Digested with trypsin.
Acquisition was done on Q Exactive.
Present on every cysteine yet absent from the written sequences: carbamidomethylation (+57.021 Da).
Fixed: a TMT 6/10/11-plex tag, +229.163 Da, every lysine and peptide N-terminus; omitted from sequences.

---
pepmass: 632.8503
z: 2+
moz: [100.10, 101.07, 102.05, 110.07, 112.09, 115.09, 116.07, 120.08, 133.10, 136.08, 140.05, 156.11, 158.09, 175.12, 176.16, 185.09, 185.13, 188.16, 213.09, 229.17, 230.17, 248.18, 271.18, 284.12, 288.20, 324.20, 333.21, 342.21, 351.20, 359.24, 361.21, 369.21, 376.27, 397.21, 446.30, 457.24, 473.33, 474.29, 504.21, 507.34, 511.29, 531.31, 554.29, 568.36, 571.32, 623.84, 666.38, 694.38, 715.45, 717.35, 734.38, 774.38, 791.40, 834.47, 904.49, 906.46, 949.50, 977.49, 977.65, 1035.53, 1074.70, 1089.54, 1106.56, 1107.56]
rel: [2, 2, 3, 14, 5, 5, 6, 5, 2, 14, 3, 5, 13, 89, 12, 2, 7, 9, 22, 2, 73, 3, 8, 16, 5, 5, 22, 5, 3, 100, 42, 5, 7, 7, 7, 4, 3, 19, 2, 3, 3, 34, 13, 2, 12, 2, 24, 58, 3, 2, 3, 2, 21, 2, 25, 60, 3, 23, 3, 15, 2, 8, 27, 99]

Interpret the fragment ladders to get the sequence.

The neutral mass calculated from the precursor m/z 632.8503 and charge 2+ is 1263.686 Da.

y series | from C-terminus | start H2O + H+ (19.018):
y1 175.12: +156.10 = R
y2 288.20: +113.08 = L/I
y3 359.24: +71.04 = A
y5 571.32: +212.08 = possibly D + P (order not shown)
y6 734.38: +163.06 = Y
y7 791.40: +57.02 = G
y8 904.49: +113.09 = L/I
MH+ - last y ion: 360.20 = M with the terminal +229.16

Beginning at a proton (1.007), read the b ions from the N-terminus:
b1 361.21: +360.20 = M with the terminal +229.16
b2 474.29: +113.08 = L/I
b3 531.31: +57.02 = G
b4 694.38: +163.07 = Y
b6 906.46: +212.08 = possibly D + P (order not shown)
b7 977.49: +71.03 = A
Subtract the last b ion from the whole peptide (MH+, less water): 269.19 = possibly L/I + R (order not shown)

Putting the steps together: MLGY{212.08}ALR. This is not a full sequence. Each L may be isoleucine.

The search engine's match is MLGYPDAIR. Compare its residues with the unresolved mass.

212.08: PD, 212.080 by calculation
The peptide's calculated mass is 1263.685 Da.

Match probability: 99%
Ions assigned:
* 112.09 = imm. R-NH3
* 136.08 = imm. Y
* 158.09 = y1-NH3
* 175.12 = y1
* 185.09 = int(PD-CO)
* 185.13 = int(AI)
* 213.09 = int(PD)
* 230.17 = whole tag
* 271.18 = y2-NH3
* 284.12 = int(PDA)
* 288.20 = y2
* 333.21 = a1
* 342.21 = y3-NH3
* 359.24 = y3
* 361.21 = b1
* 397.21 = int(PDAI)
* 446.30 = a2
* 457.24 = y4-NH3
* 474.29 = b2
* 531.31 = b3
* 554.29 = y5-NH3
* 571.32 = y5
* 623.84 = prec-H2O^2+
* 666.38 = a4
* 694.38 = b4
* 717.35 = y6-NH3
* 734.38 = y6
* 774.38 = y7-NH3
* 791.40 = y7
* 904.49 = y8
* 906.46 = b6
* 949.50 = a7
* 977.49 = b7